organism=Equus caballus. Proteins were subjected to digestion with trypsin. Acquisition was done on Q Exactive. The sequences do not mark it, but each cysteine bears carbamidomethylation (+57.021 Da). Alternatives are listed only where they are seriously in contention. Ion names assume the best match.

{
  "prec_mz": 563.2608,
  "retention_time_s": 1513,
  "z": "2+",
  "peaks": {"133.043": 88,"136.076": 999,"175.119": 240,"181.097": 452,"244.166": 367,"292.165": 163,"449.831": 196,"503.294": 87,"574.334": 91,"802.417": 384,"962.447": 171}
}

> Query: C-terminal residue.
R, arginine.

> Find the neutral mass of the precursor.
Mass (neutral) 1124.507 Da, computed as (m/z − 1.00728) × 2.

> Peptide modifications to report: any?
Negative.

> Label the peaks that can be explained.
175.119 y1
503.294 y4
574.334 y5
802.417 y7
962.447 y8
133.043 imm C(cam)
136.076 imm Y

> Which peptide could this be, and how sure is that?
YCNNATNLR, confident, 99%

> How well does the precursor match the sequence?
Computed m/z 563.2589, giving +3.3 ppm error.